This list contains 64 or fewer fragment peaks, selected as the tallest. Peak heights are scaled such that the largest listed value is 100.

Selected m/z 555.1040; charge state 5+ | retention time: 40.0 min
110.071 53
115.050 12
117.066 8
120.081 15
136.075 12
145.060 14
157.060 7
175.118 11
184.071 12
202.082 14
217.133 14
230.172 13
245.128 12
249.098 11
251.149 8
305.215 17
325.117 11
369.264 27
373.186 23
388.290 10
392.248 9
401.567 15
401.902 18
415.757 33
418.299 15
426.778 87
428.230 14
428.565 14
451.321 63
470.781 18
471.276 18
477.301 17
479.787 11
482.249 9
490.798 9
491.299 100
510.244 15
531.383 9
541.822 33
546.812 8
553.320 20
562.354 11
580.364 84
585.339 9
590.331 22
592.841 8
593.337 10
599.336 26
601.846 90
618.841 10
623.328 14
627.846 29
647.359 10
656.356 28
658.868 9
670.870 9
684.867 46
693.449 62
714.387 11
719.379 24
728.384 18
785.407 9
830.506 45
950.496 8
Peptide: [TMTpro]-K[TMTpro]DEESGGGSNPFQHLEK[TMTpro]
Assignment confidence: 99%
Formula: C102[13C]21H194N26[15N]6O39; Matched intensity: 82%; Protein: Coatomer subunit gamma-1 (COPG1, Q9Y678); Protein positions: 8-24; Species: Homo sapiens; Measured neutral mass: 2770.484 Da
Peak labels: 110.07 is H immonium | 115.05 is GG internal | 117.07 is SG-CO internal | 120.08 is F immonium | 145.06 is SG internal | 184.07 is SN-H2O internal | 202.08 is SN internal | 217.13 is PF-CO internal | 245.13 is PF internal | 251.15 is HL internal | 305.22 is whole tag | 369.26 is b1 2+ | 373.19 is PFQ internal | 401.57 is y7 3+ | 401.90 is y7 3+ iso1 | 415.76 is y4 2+ | 426.78 is b2 2+ | 451.32 is y1 | 470.78 is y5-H2O 2+ | 471.28 is y5-NH3 2+ | 479.79 is y5 2+ | 491.30 is b3 2+ | 510.24 is PFQH internal | 546.81 is b4-H2O 2+ | 553.32 is y6 2+ | 562.35 is y2-H2O | 580.36 is y2 | 590.33 is b5-H2O 2+ | 592.84 is y7-H2O 2+ | 593.34 is y7-NH3 2+ | 599.34 is b5 2+ | 601.85 is y7 2+ | 618.84 is b6-H2O 2+ | 623.33 is PFQHL internal | 627.85 is b6 2+ | 656.36 is b7 2+ | 658.87 is y8 2+ | 684.87 is b8 2+ | 693.45 is y3 | 719.38 is b9-H2O 2+ | 728.38 is b9 2+ | 785.41 is b10 2+ | 830.51 is y4

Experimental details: Origin (species): Homo sapiens. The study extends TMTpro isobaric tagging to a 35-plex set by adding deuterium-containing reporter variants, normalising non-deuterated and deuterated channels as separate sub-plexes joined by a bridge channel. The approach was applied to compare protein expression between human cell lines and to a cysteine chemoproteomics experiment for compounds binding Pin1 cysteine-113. The proteins had been digested by trypsin. Fragmentation mode: HCD.